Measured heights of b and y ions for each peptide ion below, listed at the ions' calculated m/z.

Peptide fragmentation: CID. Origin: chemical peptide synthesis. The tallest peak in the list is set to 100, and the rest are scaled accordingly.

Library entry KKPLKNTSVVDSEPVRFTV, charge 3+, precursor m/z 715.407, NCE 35
<pre>
944.512;100 y17++
605.861;38 b11++
934.499;27 y8+
1008.560;26 y18++
1049.526;25 y9+
548.348;22 b10++
649.377;22 b12++
718.425;17 y6+
498.814;14 b9++
963.544;14 b17++
890.010;13 b16++
1148.595;12 y10+
847.467;11 y7+
522.303;10 y4+
359.716;8 y6++
839.444;8 y15++
811.959;7 b15++
1014.068;7 b18++
996.620;6 b9+
257.197;5 b2+
621.372;5 y5+
762.425;4 b14++
595.429;3 b5+
1426.790;3 b13+
449.279;2 b8++
467.334;2 b4+
525.267;2 y9++
574.801;2 y10++
624.335;2 y11++
810.520;2 b7+
897.552;2 b8+
1095.688;2 b10+
1247.663;2 y11+
311.190;1 y5++
354.250;1 b3+
366.202;1 y3+
667.851;1 y12++
895.986;1 y16++
1210.715;1 b11+
</pre>

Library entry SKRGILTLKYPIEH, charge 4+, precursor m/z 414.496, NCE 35
<pre>
387.577;100 b10+++
495.256;74 y4+
248.132;43 y4++
329.663;40 y5++
499.329;37 b9++
580.861;35 b10++
378.740;30 b7++
500.777;22 y8++
435.282;16 b8++
372.235;13 b3+
658.320;12 y5+
398.203;11 y3+
557.319;10 y9++
156.077;9 y1+
328.216;9 b6++
869.557;9 b8+
285.119;8 y2+
480.617;7 y12+++
542.341;5 b5+
271.674;4 b5++
393.711;4 y6++
450.253;4 y7++
457.622;4 b12+++
655.425;4 b6+
186.621;3 b3++
333.222;3 b9+++
523.315;3 y13+++
215.132;2 b4++
642.372;2 y11++
685.930;2 b12++
199.605;1 y3++
216.134;1 b2+
262.810;1 y6+++
334.187;1 y8+++
429.257;1 b4+
786.414;1 y6+
</pre>

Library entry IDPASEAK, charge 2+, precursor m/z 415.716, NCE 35
<pre>
301.661;100 y6++
602.314;90 y6+
229.118;43 b2+
717.341;3 y7+
359.174;2 y7++
397.208;1 b4+
434.225;1 y4+
505.262;1 y5+
</pre>

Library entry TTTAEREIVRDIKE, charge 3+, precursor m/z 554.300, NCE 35
<pre>
757.420;100 b13++
636.831;66 b11++
729.899;42 y12++
389.239;16 y3+
780.423;10 y13++
579.336;7 y9++
679.375;7 y11++
693.373;6 b12++
436.764;4 y7++
203.103;3 b2+
276.155;3 y2+
504.230;3 b5+
643.857;3 y10++
759.436;3 y6+
789.374;3 b7+
501.267;2 b9++
660.331;2 b6+
</pre>

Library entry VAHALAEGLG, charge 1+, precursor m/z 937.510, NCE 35
<pre>
862.478;100 b9+
692.373;32 b7+
749.394;26 b8+
563.330;11 b6+
767.405;8 y8+
492.293;7 b5+
379.209;2 b4+
308.172;1 b3+
</pre>

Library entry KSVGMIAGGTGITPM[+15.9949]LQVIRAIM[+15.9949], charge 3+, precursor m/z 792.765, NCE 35
<pre>
1106.121;100 b22++
1106.606;48 y9+
1049.579;39 b21++
602.333;31 y10++
1173.630;23 b13+
718.428;20 y6+
1014.061;15 b20++
506.276;14 y4+
619.360;13 y5+
765.905;13 b16++
879.468;13 b18++
737.910;12 y13++
587.318;11 b13++
652.857;11 y11++
936.010;11 b19++
1203.659;11 y10+
846.487;8 y7+
1072.582;8 b12+
959.498;6 b11+
709.399;5 y12++
880.974;5 y17++
937.516;4 y18++
279.137;3 y2+
687.386;3 b7+
829.934;3 b17++
845.455;3 y16++
902.476;3 b10+
1124.597;3 y22++
350.174;2 y3+
503.265;2 b5+
536.795;2 b12++
553.807;2 y9++
616.349;2 b6+
1304.707;2 y11+
480.289;1 y8++
744.407;1 b8+
816.944;1 y15++
1003.036;1 y19++
1031.547;1 y20++
</pre>